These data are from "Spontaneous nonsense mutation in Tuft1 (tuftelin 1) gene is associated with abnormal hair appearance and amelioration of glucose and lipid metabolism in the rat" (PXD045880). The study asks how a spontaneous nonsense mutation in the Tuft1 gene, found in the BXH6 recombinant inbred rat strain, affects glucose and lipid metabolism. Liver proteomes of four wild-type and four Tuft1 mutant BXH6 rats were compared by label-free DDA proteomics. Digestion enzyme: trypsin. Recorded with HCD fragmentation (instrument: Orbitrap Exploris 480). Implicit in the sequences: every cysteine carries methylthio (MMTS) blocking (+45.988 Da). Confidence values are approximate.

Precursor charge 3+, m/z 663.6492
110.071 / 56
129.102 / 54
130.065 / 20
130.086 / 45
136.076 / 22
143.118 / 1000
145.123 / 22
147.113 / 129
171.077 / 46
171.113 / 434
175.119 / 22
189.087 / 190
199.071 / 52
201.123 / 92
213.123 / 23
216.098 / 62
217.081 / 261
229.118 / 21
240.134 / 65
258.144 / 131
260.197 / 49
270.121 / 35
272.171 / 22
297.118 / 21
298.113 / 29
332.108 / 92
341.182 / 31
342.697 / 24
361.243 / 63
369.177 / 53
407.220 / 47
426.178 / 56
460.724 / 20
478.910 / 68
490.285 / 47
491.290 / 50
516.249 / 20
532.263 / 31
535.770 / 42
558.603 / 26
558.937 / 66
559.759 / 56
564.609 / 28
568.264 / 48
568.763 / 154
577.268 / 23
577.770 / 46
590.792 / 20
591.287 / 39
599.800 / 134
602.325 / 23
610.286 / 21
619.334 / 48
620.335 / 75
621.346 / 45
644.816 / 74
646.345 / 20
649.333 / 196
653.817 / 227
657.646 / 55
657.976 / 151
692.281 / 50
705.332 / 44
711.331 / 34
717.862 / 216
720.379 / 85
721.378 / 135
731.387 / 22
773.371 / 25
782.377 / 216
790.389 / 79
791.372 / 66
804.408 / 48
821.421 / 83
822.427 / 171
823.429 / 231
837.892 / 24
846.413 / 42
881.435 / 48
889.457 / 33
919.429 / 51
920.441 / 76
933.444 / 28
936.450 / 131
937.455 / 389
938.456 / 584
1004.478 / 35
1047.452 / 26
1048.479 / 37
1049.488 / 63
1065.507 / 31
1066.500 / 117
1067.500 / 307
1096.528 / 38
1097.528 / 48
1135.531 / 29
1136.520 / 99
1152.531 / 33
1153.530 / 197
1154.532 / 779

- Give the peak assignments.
  110.071 (H immonium) | 175.119 (y1) | 270.121 (a2) | 272.171 (y2) | 298.113 (b2) | 342.697 (y5++) | 407.220 (y6++) | 426.178 (b3) | 535.770 (y8++) | 564.609 (y13+++) | 590.792 (y9-H2O++) | 591.287 (y9-NH3++) | 599.800 (y9++) | 649.333 (y10++) | 657.646 (p-H2O+++) | 657.976 (p-NH3+++) | 692.281 (b5) | 717.862 (y11++) | 773.371 (y12-H2O++) | 782.377 (y12++) | 837.892 (y13-NH3++) | 846.413 (y13++) | 1047.452 (b8)

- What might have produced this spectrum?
  (pyro)-QWQEHVQQEEQQRPR - firm